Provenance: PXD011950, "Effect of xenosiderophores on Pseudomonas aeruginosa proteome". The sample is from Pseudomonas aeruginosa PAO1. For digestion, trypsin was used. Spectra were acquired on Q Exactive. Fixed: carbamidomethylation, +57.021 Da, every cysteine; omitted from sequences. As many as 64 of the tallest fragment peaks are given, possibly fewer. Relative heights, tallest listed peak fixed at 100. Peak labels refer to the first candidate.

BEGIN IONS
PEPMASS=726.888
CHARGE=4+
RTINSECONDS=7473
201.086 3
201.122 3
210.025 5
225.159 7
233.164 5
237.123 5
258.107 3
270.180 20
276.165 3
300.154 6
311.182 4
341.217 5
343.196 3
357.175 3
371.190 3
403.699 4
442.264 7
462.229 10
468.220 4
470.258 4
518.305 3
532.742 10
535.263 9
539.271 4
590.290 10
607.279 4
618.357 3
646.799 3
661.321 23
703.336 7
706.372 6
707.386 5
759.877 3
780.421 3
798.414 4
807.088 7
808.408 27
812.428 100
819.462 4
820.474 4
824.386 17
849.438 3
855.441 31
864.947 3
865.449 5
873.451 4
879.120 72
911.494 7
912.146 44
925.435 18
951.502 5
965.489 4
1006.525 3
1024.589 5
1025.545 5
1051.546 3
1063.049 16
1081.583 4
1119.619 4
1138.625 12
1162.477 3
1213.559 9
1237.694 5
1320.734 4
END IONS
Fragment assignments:
| m/z | ion |
|---|---|
| 812.428 | y21³⁺ |
| 879.120 | y23³⁺ |
| 912.146 | y24³⁺ |
| 855.441 | y22³⁺ |
| 808.408 | y13²⁺ |
| 270.180 | b3 |
| 1063.049 | y18²⁺ |
| 532.742 | y8²⁺ |
| 535.263 | y4 |
| 703.336 | y11²⁺ |
| 442.264 | a5 |
| 300.154 | internal VAE |
| 341.217 | b4 |
| 865.449 | y14²⁺ iso1 |
| 539.271 | y13³⁺ |
| 311.182 | internal PGR |
| 403.699 | y6²⁺ |
| 470.258 | b5 |
| 468.220 | y7²⁺ |
| 759.877 | y12²⁺ |
| 864.947 | y14²⁺ |
| 646.799 | y10²⁺ |
| 201.086 | internal AE |
| 201.122 | internal LS |
| 1162.477 | y9-NH3 |
Best candidate: GIVAEPGRPVAELPLLLDEERDCLSR (very high)
Formula: C125H210N36O41S
Theoretical neutral mass: 2903.5175 Da
Share of listed intensity explained: 63%
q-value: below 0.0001
From protein: PvdJ (pvdJ, Q9I181)
Protein positions: 437-462
Taxon: Pseudomonas aeruginosa
Residues whose order the peaks leave open: G1-I2, P6-R8, P9-E12, L17-D18, R21-D22, C23-R26